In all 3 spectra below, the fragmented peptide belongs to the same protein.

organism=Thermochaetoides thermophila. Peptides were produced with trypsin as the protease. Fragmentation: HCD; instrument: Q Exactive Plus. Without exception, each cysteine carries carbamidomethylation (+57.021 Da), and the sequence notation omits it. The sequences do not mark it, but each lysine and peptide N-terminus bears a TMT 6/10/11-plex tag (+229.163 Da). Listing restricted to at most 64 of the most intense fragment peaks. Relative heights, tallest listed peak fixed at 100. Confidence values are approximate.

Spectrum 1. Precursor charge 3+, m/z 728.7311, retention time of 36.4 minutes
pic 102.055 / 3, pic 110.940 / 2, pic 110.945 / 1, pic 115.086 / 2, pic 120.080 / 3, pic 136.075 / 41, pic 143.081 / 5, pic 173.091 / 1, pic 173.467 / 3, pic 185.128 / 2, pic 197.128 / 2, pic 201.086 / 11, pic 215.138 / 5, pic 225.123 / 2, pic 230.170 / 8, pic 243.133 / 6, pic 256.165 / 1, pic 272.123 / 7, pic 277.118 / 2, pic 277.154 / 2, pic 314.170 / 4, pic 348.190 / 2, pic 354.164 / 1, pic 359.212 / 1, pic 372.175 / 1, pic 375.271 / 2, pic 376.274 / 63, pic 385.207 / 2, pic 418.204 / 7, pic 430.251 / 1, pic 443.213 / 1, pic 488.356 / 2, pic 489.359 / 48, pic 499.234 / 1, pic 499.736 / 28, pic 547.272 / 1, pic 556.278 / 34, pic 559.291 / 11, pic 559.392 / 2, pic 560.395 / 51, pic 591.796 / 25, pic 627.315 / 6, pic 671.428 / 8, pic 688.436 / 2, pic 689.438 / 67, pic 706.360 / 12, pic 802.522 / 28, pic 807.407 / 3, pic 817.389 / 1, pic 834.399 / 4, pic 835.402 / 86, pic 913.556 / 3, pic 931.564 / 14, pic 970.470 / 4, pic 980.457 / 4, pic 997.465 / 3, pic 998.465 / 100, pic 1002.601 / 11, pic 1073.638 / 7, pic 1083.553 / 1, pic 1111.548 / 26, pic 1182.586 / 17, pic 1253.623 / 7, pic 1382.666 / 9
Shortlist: {"EAEFEYLAAEIEALK": "very strong, 99%"}
Ion assignments:
imm. E: 102.055
AA-CO internal: 115.086
imm. F: 120.080
imm. Y: 136.075
AA internal: 143.081
AE-CO internal: 173.091
LA internal: 185.128
AE internal: 201.086
EI-CO internal: 215.138
EI-H2O internal: 225.123
tag ion: 230.170
EI internal: 243.133
LAA internal: 256.165
AAE internal: 272.123
EF internal: 277.118
YL internal: 277.154
AEI internal: 314.170
YLA internal: 348.190
EIE-H2O internal: 354.164
b1: 359.212
EIE internal: 372.175
y1: 376.274
LAAE internal: 385.207
b2: 430.251
AEIE internal: 443.213
y2: 489.359
b3: 559.291
y3: 560.395
y4-H2O: 671.428
y4: 689.438
b4: 706.360
y5: 802.522
a5: 807.407
b5-H2O: 817.389
b5: 835.402
y6-H2O: 913.556
y6: 931.564
a6: 970.470
b6-H2O: 980.457
b6: 998.465
y7: 1002.601
y8: 1073.638
a7: 1083.553
b7: 1111.548
b8: 1182.586
b9: 1253.623
b10: 1382.666

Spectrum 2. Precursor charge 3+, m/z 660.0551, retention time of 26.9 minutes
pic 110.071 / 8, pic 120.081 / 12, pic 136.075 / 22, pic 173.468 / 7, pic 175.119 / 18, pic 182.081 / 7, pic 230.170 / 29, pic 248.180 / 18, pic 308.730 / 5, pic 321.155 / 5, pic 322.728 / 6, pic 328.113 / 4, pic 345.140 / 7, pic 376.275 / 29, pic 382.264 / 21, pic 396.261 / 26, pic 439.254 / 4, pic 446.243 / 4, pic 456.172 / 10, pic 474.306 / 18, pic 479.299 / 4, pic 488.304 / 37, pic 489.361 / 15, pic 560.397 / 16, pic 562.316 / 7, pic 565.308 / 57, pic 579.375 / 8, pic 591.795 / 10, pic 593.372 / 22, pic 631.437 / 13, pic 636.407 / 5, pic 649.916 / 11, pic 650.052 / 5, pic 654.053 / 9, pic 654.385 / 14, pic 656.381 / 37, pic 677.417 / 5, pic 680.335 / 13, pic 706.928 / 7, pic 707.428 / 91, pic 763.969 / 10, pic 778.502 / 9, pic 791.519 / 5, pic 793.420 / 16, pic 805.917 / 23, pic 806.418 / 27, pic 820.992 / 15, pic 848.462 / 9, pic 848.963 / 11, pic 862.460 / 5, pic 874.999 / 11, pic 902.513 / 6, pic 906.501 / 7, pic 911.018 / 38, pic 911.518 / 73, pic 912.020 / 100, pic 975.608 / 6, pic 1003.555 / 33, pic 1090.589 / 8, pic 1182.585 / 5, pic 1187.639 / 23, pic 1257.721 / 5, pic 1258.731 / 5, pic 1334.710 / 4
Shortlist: {"GKFPSPLLDINYR": "very strong, 99%"}
Ion assignments:
imm. F: 120.081
imm. Y: 136.075
y1: 175.119
tag ion: 230.170
y2-NH3: 321.155
b2^2: 322.728
b3^2: 396.261
PLLD internal: 439.254
b5-H2O^2: 479.299
b5^2: 488.304
y4: 565.308
b7^2: 593.372
b8^2: 649.916
p-H2O^3: 654.053
p-NH3^3: 654.385
y5: 680.335
b9^2: 707.428
b10^2: 763.969
b3: 791.519
y6: 793.420
b11^2: 820.992
y7: 906.501
b5: 975.608
y8: 1003.555
y9: 1090.589
y10: 1187.639
y11: 1334.710

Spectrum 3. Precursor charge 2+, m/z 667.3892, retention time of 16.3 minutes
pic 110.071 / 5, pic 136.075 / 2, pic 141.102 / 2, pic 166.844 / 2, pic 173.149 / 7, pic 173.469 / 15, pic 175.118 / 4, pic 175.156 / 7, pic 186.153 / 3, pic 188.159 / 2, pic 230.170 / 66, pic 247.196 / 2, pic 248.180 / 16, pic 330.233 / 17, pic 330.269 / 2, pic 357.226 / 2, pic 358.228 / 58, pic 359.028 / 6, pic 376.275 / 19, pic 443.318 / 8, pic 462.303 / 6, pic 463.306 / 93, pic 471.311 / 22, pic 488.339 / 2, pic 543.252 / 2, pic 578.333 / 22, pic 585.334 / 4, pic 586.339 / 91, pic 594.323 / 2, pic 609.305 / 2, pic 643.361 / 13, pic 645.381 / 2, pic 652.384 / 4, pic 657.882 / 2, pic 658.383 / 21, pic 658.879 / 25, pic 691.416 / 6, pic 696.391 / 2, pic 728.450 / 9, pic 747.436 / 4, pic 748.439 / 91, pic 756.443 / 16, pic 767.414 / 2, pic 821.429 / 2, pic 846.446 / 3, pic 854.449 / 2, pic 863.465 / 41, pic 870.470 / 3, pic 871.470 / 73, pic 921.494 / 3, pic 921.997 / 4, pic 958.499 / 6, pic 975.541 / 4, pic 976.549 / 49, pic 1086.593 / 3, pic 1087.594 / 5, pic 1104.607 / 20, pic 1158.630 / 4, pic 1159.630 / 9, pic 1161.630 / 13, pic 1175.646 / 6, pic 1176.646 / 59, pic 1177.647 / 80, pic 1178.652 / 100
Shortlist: {"QIDGIDSK": "very strong, 99%"}
Ion assignments:
tag ion: 230.170
a1: 330.233
b1: 358.228
y1: 376.275
a2: 443.318
y2: 463.306
b2: 471.311
y3: 578.333
b3: 586.339
b4: 643.361
p-H2O^2: 658.383
p-NH3^2: 658.879
y4: 691.416
a5: 728.450
y5: 748.439
b5: 756.443
y6-NH3: 846.446
b6-NH3: 854.449
y6: 863.465
b6: 871.470
b7: 958.499
y7: 976.549

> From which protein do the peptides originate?
Fatty acid synthase subunit alpha (CTHT_0037740, G0S866, Chaetomium thermophilum).